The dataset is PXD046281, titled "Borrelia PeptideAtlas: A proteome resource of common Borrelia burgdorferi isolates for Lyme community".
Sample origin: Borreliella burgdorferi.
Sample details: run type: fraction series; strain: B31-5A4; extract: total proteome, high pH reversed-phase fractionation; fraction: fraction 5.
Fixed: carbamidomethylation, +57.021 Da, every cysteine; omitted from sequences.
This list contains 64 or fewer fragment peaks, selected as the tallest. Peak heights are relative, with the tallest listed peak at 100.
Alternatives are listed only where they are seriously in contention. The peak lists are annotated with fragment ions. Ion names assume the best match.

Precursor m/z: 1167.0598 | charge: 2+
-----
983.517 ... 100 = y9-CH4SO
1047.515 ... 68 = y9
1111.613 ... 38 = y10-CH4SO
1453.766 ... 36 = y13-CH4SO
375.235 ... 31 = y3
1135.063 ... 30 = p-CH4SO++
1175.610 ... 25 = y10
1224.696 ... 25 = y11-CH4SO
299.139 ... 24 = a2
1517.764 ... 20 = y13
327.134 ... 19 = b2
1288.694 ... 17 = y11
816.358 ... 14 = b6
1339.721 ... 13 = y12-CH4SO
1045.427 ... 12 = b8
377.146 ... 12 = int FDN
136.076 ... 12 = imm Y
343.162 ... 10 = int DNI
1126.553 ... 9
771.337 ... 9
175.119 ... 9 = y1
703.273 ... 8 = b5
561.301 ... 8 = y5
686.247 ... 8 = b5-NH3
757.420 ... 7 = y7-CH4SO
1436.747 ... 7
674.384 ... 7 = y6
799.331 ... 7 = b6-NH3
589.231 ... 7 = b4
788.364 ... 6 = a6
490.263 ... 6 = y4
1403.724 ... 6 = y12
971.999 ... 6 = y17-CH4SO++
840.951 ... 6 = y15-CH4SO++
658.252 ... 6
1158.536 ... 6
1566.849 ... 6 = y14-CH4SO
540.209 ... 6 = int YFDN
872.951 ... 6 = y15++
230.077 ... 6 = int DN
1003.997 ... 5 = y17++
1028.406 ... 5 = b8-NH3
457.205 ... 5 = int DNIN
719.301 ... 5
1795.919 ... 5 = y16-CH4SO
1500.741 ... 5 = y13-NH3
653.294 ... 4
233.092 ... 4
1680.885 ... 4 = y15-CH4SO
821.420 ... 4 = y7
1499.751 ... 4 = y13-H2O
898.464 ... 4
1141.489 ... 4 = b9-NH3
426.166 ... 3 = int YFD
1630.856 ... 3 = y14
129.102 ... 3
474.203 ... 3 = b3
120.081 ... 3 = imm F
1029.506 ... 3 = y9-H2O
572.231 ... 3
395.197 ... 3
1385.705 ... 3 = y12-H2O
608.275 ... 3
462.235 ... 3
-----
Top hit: YYFDNINDIKPEM(+15.99)LADSIR
Conf.: 99%
Modifications: oxidation on M13 | Error: +0.2 ppm | Share of listed intensity explained: 91% | Neutral mass: 2332.105 Da | Order not fixed by the main ion series: P11-E12, S17-I18